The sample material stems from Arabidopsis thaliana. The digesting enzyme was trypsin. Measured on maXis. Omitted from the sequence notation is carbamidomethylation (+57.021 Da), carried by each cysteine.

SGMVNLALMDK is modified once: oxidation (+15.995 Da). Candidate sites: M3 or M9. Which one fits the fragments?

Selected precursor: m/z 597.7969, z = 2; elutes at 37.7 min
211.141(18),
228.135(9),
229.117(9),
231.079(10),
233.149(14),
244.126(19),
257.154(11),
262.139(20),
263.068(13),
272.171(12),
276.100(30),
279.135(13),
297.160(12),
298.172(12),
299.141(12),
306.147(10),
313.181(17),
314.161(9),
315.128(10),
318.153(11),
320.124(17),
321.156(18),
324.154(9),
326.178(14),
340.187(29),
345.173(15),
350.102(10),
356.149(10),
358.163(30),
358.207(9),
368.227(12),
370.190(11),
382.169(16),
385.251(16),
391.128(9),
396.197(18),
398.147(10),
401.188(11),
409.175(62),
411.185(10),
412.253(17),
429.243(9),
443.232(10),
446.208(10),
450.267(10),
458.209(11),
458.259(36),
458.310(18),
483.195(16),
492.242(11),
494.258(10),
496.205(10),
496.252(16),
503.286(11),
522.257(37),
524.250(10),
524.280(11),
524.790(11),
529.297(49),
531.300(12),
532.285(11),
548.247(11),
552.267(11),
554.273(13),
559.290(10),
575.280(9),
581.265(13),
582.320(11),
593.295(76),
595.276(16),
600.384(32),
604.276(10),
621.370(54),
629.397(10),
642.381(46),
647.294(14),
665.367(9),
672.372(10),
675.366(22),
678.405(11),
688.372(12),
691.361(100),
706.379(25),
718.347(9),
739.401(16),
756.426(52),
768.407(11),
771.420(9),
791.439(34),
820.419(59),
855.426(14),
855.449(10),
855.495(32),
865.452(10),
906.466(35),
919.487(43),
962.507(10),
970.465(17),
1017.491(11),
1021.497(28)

The modification sits at M9, so the peptide is SGMVNLALM(+15.99)DK. ion(s): y(3) at 409.175, y(5) at 593.295 and y(7) at 820.419 | fits: M9 | does not fit: M3.

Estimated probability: 99%
Peaks accounted for: 244.126 (y(2)-H2O) | 262.139 (y(2)) | 276.100 (b(3)) | 345.173 (y(3)-CH4SO) | 409.175 (y(3)) | 412.253 (int NLAL) | 458.259 (y(4)-CH4SO) | 522.257 (y(4)) | 529.297 (y(5)-CH4SO) | 554.273 (y(10)^2+) | 575.280 (y(5)-H2O) | 593.295 (y(5)) | 642.381 (y(6)-CH4SO) | 688.372 (y(6)-H2O) | 706.379 (y(6)) | 756.426 (y(7)-CH4SO) | 768.407 (b(8)-H2O) | 820.419 (y(7)) | 855.495 (y(8)-CH4SO) | 919.487 (y(8))